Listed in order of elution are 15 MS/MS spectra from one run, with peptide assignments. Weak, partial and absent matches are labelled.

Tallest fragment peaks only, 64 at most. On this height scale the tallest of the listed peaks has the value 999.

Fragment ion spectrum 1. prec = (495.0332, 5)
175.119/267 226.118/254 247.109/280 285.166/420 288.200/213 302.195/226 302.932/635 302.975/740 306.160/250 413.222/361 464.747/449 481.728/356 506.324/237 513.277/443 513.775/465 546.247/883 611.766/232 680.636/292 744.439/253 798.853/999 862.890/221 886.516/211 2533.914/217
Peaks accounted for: 798.853 [y12²⁺] | 546.247 [y8²⁺] | 285.166 [b2] | 413.222 [b3] | 481.728 [y7²⁺] | 175.119 [y1] | 306.160 [y2] | 611.766 [y9²⁺] | 862.890 [y13²⁺]
Likeliest peptide: RQQEGFKPNYMENREQEMR isolated at M+1 [0.99]
PTMs: none
Calculated mass: 2469.1278 Da
Neutral mass: 2470.130 Da (M+1 peak)

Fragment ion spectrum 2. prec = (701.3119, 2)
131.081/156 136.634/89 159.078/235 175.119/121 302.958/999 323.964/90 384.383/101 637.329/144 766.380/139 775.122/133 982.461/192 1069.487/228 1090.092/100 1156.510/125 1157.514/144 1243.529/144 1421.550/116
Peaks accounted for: 159.078 [b2] | 1069.487 [y9] | 982.461 [y8] | 131.081 [a2] | 637.329 [y5] | 1243.529 [y11] | 1157.514 [y10+i] | 766.380 [y6] | 1156.510 [y10] | 175.119 [y1]
Likeliest peptide: SASSSSEEGYLER [0.99]
PTMs: none
Calculated mass: 1400.6056 Da
Neutral mass: 1400.609 Da

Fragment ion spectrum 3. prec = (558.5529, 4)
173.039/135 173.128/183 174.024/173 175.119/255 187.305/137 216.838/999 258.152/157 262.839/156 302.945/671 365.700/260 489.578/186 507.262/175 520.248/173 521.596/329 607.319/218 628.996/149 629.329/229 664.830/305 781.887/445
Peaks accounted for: 781.887 [y14²⁺] | 521.596 [y14³⁺] | 664.830 [y12²⁺] | 365.700 [y6²⁺] | 175.119 [y1] | 607.319 [y11²⁺] | 173.128 [a2] | 507.262 [y9²⁺] | 258.152 [y4²⁺]
Likeliest peptide: LSKQVLPHDSLPAN(+0.98)SQPSRR [0.80]; alternatively LSKQVLPHDSLPANSQ(+0.98)PSRR [0.05]
The peaks do not settle the modification site.
Neutral mass: 2230.182 Da

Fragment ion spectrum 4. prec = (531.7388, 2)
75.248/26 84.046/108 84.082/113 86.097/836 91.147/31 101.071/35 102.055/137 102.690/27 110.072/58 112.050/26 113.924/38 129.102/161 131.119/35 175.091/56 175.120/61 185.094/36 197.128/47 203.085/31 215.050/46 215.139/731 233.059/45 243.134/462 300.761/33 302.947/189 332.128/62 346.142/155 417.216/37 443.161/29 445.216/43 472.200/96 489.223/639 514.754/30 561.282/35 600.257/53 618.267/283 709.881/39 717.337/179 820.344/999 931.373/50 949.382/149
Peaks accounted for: 820.344 [y7] | 86.097 [imm(L/I)] | 215.139 [a2] | 489.223 [y4] | 243.134 [b2] | 618.267 [y5] | 717.337 [y6] | 346.142 [b3] | 949.382 [y8] | 102.055 [imm(E)] | 84.046 [imm(E-H2O)] | 472.200 [y4-NH3] | 332.128 [ECV internal] | 175.120 [y1] | 175.091 [CV-CO internal] | 600.257 [y5-H2O] | 931.373 [y8-H2O] | 215.050 [EC-H2O internal] | 233.059 [EC internal] | 445.216 [b4] | 417.216 [a4] | 203.085 [CV internal]
Likeliest peptide: LECVEPNCR [0.99]
PTMs: none
Calculated mass: 1061.4634 Da
Neutral mass: 1061.463 Da

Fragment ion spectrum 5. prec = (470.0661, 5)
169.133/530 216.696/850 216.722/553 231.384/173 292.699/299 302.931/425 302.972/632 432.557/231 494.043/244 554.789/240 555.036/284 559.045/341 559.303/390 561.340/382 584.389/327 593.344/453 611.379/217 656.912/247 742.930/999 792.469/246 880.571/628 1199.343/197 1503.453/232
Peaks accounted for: 742.930 [y14²⁺] | 880.571 [y8] | 593.344 [y17³⁺] | 584.389 [y5] | 292.699 [y5²⁺] | 792.469 [y15²⁺]
Likeliest peptide: EMLPPPPVSSSSQKPAKPALKR isolated at M+1 [0.60]; alternatively none of these [0.40]
Neutral mass: 2345.294 Da (M+1 peak)

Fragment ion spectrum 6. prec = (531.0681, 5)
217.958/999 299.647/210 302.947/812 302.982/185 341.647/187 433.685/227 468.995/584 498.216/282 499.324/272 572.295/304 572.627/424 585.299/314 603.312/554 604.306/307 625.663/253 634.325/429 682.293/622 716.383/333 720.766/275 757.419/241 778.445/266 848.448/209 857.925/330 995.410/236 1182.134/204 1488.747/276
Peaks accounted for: 682.293 [b6] | 603.312 [y5] | 634.325 [b16³⁺] | 572.627 [b15³⁺+i] | 857.925 [b15²⁺] | 585.299 [y5-H2O] | 572.295 [b15³⁺] | 498.216 [b9²⁺] | 995.410 [b9] | 433.685 [b8²⁺] | 341.647 [b6²⁺]
Likeliest peptide: GTHDRDPSEKPPRLQWFEQQAK isolated at M+1 [0.85]; alternatively none of these [0.15]
PTMs: none
Calculated mass: 2649.3048 Da
Neutral mass: 2650.304 Da (M+1 peak)

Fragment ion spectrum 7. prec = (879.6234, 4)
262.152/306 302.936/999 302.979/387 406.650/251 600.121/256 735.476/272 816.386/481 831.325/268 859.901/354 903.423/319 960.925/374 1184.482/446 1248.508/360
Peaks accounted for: 816.386 [y16²⁺] | 960.925 [y19²⁺] | 1248.508 [y24²⁺] | 859.901 [y17²⁺] | 903.423 [y18²⁺] | 262.152 [y2]
Likeliest peptide: SMVEDLQSEESDEDDSSSGEEAAGKTNPGRDSR isolated at M+1 [0.60]; alternatively none of these [0.40]
Neutral mass: 3514.464 Da (M+1 peak)

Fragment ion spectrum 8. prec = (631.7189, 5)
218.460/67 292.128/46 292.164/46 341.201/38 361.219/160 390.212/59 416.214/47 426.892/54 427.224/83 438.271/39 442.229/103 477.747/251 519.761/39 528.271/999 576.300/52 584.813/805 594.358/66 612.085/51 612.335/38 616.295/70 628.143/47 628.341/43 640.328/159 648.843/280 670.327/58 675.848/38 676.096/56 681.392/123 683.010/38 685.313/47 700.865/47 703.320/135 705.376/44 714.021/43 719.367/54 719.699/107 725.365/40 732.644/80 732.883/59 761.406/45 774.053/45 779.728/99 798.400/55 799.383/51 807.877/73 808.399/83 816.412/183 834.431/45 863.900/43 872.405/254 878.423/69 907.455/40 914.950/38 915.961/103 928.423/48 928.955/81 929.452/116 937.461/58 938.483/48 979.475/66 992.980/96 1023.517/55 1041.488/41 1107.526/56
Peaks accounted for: none
Likeliest peptide: unknown
Neutral mass: 3153.558 Da

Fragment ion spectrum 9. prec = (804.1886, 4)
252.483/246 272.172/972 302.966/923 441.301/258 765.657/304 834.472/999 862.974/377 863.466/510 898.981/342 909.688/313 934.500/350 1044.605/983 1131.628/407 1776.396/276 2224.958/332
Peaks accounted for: 834.472 [y7] | 1044.605 [y9] | 863.466 [b17²⁺] | 1131.628 [y10] | 934.500 [b19²⁺] | 898.981 [b18²⁺]
Likeliest peptide: VIIKQ(+0.98)EPGEAPHVPATGAASQSPLPQYVTVK [0.40]; alternatively VIIKQEPGEAPHVPATGAASQSPLPQYVTVK isolated at M+1 [0.15]; alternatively none of these [0.45]
The extra dalton could be deamidation or an isotope peak.
Neutral mass: 3212.725 Da

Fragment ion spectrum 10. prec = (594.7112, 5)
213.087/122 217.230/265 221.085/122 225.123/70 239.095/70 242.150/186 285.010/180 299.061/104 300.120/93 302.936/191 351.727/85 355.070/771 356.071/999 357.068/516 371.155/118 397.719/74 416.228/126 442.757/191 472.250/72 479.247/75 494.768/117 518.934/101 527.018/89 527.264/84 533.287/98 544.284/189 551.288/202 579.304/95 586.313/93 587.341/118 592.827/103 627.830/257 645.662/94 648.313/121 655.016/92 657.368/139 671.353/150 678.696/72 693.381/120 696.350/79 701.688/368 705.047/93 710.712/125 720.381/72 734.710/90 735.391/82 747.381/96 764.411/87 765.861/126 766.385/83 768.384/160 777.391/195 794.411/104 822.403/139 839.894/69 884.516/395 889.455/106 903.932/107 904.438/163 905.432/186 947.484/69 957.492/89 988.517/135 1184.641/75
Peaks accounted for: 884.516 [y7] | 627.830 [y11²⁺] | 777.391 [y14²⁺] | 442.757 [y7²⁺] | 242.150 [b2] | 768.384 [y14-H2O²⁺] | 671.353 [y12²⁺] | 988.517 [b9] | 648.313 [PHNLAD internal] | 371.155 [DSPA internal] | 587.341 [y4] | 494.768 [b9²⁺] | 889.455 [b8] | 592.827 [b11-H2O²⁺] | 533.287 [PHNLA internal] | 579.304 [y10²⁺] | 300.120 [PDS internal] | 1184.641 [b11-H2O] | 225.123 [b2-NH3]
Likeliest peptide: LQPHNLADVLTVNPDSPASDPTVFHKR isolated at M+1 [0.85]; alternatively none of these [0.15]
PTMs: none
Calculated mass: 2967.5203 Da
Neutral mass: 2968.520 Da (M+1 peak)

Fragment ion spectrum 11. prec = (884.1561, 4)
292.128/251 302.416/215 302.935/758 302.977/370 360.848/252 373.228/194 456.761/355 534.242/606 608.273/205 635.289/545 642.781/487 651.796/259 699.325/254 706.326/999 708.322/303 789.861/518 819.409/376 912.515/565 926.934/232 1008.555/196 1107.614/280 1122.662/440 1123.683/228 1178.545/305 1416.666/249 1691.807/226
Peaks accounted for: 706.326 [y7] | 534.242 [y5] | 635.289 [y6] | 789.861 [b13²⁺] | 642.781 [b11-H2O²⁺] | 819.409 [y8] | 1178.545 [y11] | 708.322 [b12²⁺] | 651.796 [b11²⁺] | 699.325 [b12-H2O²⁺] | 1691.807 [b14] | 608.273 [b10²⁺]
Likeliest peptide: ELHRESSNFDSIYIC(+57.02)PSTFAC(+57.02)AQLATGAAC(+57.02)R isolated at M+1 [0.90]
PTMs: carbamidomethylation on C15, carbamidomethylation on C21 and carbamidomethylation on C30
Calculated mass: 3531.5970 Da
Neutral mass: 3532.595 Da (M+1 peak)

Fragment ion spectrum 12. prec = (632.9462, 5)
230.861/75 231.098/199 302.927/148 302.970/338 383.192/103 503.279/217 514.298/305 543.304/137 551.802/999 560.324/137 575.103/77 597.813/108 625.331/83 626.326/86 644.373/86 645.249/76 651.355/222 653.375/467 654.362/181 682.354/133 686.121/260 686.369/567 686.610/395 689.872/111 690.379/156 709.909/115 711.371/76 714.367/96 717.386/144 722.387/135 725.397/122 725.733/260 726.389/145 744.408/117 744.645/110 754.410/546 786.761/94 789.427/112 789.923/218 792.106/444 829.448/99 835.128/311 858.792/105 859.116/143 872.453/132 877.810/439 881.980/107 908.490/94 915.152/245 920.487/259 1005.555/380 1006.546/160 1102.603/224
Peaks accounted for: 551.802 [y10²⁺] | 1005.555 [y9] | 514.298 [y4] | 1102.603 [y10] | 651.355 [y5] | 789.923 [b15²⁺+i] | 503.279 [y9²⁺] | 690.379 [y12-H2O²⁺+i] | 682.354 [b7-NH3] | 725.397 [b14²⁺] | 789.427 [b15²⁺] | 689.872 [y12-H2O²⁺] | 858.792 [y23³⁺] | 908.490 [y8] | 786.761 [y21³⁺] | 625.331 [y11²⁺]
Likeliest peptide: LAAQSLDTSGLRHVQLAFFPPGTVHPLER isolated at M+3 [0.85]; alternatively none of these [0.15]
PTMs: none
Calculated mass: 3156.6833 Da
Neutral mass: 3159.695 Da (M+3 peak)

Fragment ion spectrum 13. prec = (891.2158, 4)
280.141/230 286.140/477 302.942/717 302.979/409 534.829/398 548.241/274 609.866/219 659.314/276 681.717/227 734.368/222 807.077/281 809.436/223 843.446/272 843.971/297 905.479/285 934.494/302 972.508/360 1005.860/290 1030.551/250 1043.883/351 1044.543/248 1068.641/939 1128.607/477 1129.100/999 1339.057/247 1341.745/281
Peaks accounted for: 1129.100 [y20²⁺+i] | 1068.641 [y9] | 286.140 [b3] | 1128.607 [y20²⁺] | 534.829 [y9²⁺] | 548.241 [b5] | 843.446 [y15²⁺] | 1030.551 [y18²⁺]
Likeliest peptide: LGDFDVSYASHIPVQFVTDQSSVPVKEINLQK isolated at M+1 [0.60]; alternatively none of these [0.40]
Neutral mass: 3560.834 Da (M+1 peak)

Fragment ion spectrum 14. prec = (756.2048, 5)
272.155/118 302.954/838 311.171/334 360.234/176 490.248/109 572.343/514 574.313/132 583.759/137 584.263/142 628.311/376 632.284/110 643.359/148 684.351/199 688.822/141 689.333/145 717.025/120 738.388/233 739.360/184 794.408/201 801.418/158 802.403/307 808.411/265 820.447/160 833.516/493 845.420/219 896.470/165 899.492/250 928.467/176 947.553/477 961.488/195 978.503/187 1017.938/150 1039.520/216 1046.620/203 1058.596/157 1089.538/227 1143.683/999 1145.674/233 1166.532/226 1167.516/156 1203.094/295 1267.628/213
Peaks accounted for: 1143.683 [y10] | 572.343 [y10²⁺] | 833.516 [y7] | 947.553 [y8] | 311.171 [PVN internal] | 802.403 [b21³⁺] | 1203.094 [b21²⁺] | 1166.532 [b10] | 1039.520 [b18²⁺] | 1046.620 [y9] | 739.360 [b13²⁺] | 584.263 [b10²⁺+i] | 688.822 [b12²⁺] | 583.759 [b10²⁺] | 632.284 [b11²⁺]
Likeliest peptide: IQHGWKDGDEPLTQWKGTVLDQVPVNPSLYLIK isolated at M+2 [0.85]; alternatively none of these [0.15]
PTMs: none
Calculated mass: 3773.9781 Da
Neutral mass: 3775.988 Da (M+2 peak)

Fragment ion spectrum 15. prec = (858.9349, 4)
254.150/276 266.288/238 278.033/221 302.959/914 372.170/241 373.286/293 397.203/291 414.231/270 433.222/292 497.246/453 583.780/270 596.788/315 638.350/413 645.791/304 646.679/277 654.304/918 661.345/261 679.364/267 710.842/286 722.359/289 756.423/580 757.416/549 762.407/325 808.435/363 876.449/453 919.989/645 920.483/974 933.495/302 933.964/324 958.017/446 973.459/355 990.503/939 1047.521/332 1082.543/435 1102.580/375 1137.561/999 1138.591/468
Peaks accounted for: 1137.561 [y9] | 990.503 [y8] | 654.304 [b12²⁺] | 1138.591 [b21-H2O²⁺] | 497.246 [b9²⁺] | 876.449 [y7] | 1082.543 [b20-NH3²⁺] | 973.459 [y8-NH3] | 1047.521 [b19²⁺] | 762.407 [y6] | 933.964 [b17²⁺] | 596.788 [b11²⁺] | 645.791 [b12-NH3²⁺] | 373.286 [y3] | 397.203 [b7²⁺] | 710.842 [b13²⁺] | 414.231 [b4] | 679.364 [b6] | 661.345 [b6-H2O]
Likeliest peptide: KAVDQHNAEAQDIFGKNLNSLFNNMEELIK isolated at M+2 [0.90]
PTMs: none
Calculated mass: 3429.6987 Da
Neutral mass: 3431.710 Da (M+2 peak)

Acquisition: Species of origin: Homo sapiens. Experimental condition: strain: HEK293; material: cells; extract: FLAG immunoprecipitation. Proteins were cut into peptides with trypsin. Spectra were acquired by HCD fragmentation; the instrument was Q Exactive HF.